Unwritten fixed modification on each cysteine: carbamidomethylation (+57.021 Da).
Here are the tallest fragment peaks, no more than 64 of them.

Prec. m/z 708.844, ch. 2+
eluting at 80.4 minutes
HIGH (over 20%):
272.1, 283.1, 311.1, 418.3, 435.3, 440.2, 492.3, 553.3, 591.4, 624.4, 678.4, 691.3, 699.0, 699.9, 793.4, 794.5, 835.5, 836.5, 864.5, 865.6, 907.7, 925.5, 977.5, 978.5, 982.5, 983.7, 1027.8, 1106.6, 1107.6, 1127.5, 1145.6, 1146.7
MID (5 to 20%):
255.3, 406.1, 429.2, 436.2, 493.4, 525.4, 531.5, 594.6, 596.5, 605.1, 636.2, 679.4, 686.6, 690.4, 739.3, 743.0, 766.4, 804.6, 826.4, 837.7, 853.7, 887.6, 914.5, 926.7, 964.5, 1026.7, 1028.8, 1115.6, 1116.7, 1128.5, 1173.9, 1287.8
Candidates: {"FYELADSVGYPR": 0.99}
Backbone bonds with an ion: 9 of 11 | Protein's organism: Thermaerobacillus caldiproteolyticus | Order not fixed by the main ion series: F1-Y2, P11-R12
Peaks accounted for:
- y2+, 272.1
- a2+, 283.1
- b2+, 311.1
- y3-NH3+, 418.3
- y3+, 435.3
- y3+ isotope, 436.2
- b3+, 440.2
- y4+, 492.3
- y4+ isotope, 493.4
- b4+, 553.3
- y5+, 591.4
- b5+, 624.4
- y6+, 678.4
- y6+ isotope, 679.4
- b6+, 739.3
- y7+, 793.4
- y7+ isotope, 794.5
- b7+, 826.4
- y8+, 864.5
- y8+ isotope, 865.6
- b8+, 925.5
- b9-H2O+, 964.5
- y9+, 977.5
- y9+ isotope, 978.5
- b9+, 982.5
- b9+ isotope, 983.7
- y10+, 1106.6
- y10+ isotope, 1107.6
- b10-H2O+, 1127.5
- b10-H2O+ isotope, 1128.5
- b10+, 1145.6
- b10+ isotope, 1146.7

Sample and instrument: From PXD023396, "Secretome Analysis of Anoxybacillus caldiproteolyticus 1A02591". This one is from Thermaerobacillus caldiproteolyticus. The sample: strain: 1A02591; material: culture supernatant (secretome); medium: casein medium (0.3% casein, 0.2% yeast extract, artificial seawater, pH 7.5); time: 12 h growth at 55°C; extract: TCA/acetone precipitated proteins, trypsin digest; genome: JAEILW000000000. The peptides come from proteins digested with trypsin. Measured on LTQ Orbitrap Elite (CID). Fragment tolerance: 0.5 m/z.